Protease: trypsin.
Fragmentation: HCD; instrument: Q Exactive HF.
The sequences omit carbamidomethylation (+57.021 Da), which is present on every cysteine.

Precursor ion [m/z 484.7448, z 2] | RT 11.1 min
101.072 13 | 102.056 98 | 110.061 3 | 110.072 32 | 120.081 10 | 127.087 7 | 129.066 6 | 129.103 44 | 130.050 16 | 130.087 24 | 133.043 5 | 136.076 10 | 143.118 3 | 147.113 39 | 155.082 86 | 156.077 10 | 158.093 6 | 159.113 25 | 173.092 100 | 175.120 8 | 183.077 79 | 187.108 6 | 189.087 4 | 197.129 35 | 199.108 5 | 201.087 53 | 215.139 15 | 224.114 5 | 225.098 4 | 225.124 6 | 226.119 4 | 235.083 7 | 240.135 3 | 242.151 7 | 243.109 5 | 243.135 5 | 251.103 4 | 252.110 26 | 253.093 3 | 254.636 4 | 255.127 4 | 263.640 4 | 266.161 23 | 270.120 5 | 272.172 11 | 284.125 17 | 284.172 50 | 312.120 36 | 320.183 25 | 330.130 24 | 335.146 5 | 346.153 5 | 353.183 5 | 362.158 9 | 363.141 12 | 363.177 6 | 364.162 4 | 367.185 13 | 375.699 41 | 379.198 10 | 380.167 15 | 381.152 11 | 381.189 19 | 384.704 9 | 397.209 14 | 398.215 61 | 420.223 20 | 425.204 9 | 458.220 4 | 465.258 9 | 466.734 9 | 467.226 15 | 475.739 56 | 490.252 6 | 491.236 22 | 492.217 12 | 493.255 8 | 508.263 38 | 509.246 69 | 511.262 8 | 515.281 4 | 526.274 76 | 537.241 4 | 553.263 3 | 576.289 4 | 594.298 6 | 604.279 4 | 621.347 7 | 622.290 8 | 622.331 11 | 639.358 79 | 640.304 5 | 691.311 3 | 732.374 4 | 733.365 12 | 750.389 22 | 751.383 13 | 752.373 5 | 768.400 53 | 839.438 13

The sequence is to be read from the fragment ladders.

The precursor ion (m/z 484.7448, charge 2+) has a neutral mass of 967.475 Da.

y series, C-terminal residue first, counted from water plus a proton (19.018):
y1 147.113: +128.095 = K
y2 284.172: +137.059 = H
y3 398.215: +114.043 = N
y4 526.274: +128.059 = Q
y5 639.358: +113.084 = L/I
y6 768.400: +129.042 = E
y7 839.438: +71.038 = A
Step from the last y ion to MH+: 129.04 = E

b series, N-terminal end first, starting from the mass of a proton (1.007):
b2 201.087: +200.080 = tentatively A + E, order unknown
b3 330.130: +129.043 = E

The sequence assigned to this spectrum is EAEIQNHK, and its computed mass is 967.472 Da. Note that the steps do not separate L from I.

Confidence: 0.99
Fragment matches: 173.092 -> a2, 102.056 -> a1, 639.358 -> y5, 183.077 -> b2-H2O, 526.274 -> y4, 509.246 -> y4-NH3, 398.215 -> y3, 475.739 -> p-H2O(2+), 768.400 -> y6, 201.087 -> b2, 284.172 -> y2, 129.103 -> y1-H2O, 375.699 -> y6-H2O(2+), 147.113 -> y1, 508.263 -> y4-H2O, 312.120 -> b3-H2O, 110.072 -> H immonium, 252.110 -> NH internal, 320.183 -> y5(2+), 330.130 -> b3, 130.087 -> y1-NH3, 266.161 -> y2-H2O, 750.389 -> y6-H2O, 420.223 -> y7(2+), 381.189 -> y3-NH3, 215.139 -> EI-CO internal, 380.167 -> QNH internal, 101.072 -> Q immonium, 839.438 -> y7, 622.331 -> y5-NH3, 425.204 -> b4-H2O, 384.704 -> y6(2+), 493.255 -> IQNH internal, 242.151 -> IQ internal, 225.124 -> EI-H2O internal, 224.114 -> NH-CO internal, 243.109 -> QN internal, 243.135 -> EI internal, 255.127 -> y4-NH3(2+), 263.640 -> y4(2+), 553.263 -> b5-H2O